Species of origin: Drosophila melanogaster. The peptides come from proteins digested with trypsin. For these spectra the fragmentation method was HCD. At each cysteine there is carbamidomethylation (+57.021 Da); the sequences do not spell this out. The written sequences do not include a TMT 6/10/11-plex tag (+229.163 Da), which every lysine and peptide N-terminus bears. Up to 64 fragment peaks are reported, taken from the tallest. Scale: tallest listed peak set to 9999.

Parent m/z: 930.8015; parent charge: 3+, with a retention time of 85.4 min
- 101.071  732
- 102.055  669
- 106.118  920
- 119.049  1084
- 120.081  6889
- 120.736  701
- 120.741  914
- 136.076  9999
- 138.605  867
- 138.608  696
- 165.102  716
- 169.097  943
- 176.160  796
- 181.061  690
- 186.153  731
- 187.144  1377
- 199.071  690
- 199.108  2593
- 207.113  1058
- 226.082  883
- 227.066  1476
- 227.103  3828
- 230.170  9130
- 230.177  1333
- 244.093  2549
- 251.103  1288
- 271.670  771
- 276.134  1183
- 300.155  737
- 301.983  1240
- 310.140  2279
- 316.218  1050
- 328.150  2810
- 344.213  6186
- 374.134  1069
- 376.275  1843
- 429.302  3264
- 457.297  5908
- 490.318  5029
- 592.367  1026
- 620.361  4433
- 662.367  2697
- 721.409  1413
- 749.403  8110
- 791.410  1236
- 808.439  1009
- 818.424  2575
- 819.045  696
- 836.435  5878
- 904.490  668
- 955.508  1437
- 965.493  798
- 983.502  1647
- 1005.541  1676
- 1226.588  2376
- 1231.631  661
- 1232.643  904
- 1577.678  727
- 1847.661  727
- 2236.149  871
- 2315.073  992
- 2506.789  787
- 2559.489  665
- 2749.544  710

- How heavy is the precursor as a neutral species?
  Using (m/z − 1.00728) × 3, the mass is 2789.383 Da.

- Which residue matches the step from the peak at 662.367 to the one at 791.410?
  With a residue mass of 129.043, glutamate (E) matches the gap of 129.043.

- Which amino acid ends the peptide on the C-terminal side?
  Lysine, symbol K.

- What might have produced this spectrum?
  NIYESFQDYVAPETLEGDNK
Chance of being right: 0.99
Also possible: none

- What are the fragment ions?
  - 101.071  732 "immonium Q"
- 102.055  669 "immonium E"
- 106.118  920 "unknown"
- 119.049  1084 "unknown"
- 120.081  6889 "immonium F"
- 120.736  701 "unknown"
- 120.741  914 "unknown"
- 136.076  9999 "immonium Y"
- 138.605  867 "unknown"
- 138.608  696 "unknown"
- 165.102  716 "unknown"
- 169.097  943 "AP internal"
- 176.160  796 "unknown"
- 181.061  690 "unknown"
- 186.153  731 "unknown"
- 187.144  1377 "unknown"
- 199.071  690 "unknown"
- 199.108  2593 "PE-CO internal"
- 207.113  1058 "unknown"
- 226.082  883 "unknown"
- 227.066  1476 "unknown"
- 227.103  3828 "PE internal"
- 230.170  9130 "cleaved tag"
- 230.177  1333 "unknown"
- 244.093  2549 "QD internal"
- 251.103  1288 "unknown"
- 271.670  771 "unknown"
- 276.134  1183 "FQ internal"
- 300.155  737 "LEG internal"
- 301.983  1240 "unknown"
- 310.140  2279 "PET-H2O internal"
- 316.218  1050 "a1"
- 328.150  2810 "PET internal"
- 344.213  6186 "b1"
- 374.134  1069 "unknown"
- 376.275  1843 "y1"
- 429.302  3264 "a2"
- 457.297  5908 "b2"
- 490.318  5029 "y2"
- 592.367  1026 "a3"
- 620.361  4433 "b3"
- 662.367  2697 "y4"
- 721.409  1413 "a4"
- 749.403  8110 "b4"
- 791.410  1236 "y5"
- 808.439  1009 "a5"
- 818.424  2575 "b5-H2O"
- 819.045  696 "unknown"
- 836.435  5878 "b5"
- 904.490  668 "y6"
- 955.508  1437 "a6"
- 965.493  798 "b6-H2O"
- 983.502  1647 "b6"
- 1005.541  1676 "y7"
- 1226.588  2376 "b8"
- 1231.631  661 "y9"
- 1232.643  904 "y9 M+1"
- 1577.678  727 "unknown"
- 1847.661  727 "unknown"
- 2236.149  871 "unknown"
- 2315.073  992 "unknown"
- 2506.789  787 "unknown"
- 2559.489  665 "unknown"
- 2749.544  710 "unknown"

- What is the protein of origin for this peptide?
  Ubiquitin carboxyl-terminal hydrolase 7 (Usp7, Q9VYQ8), residues 386 to 405.

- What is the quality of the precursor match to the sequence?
  Since the calculated m/z is 930.8007, the error works out to +0.9 ppm.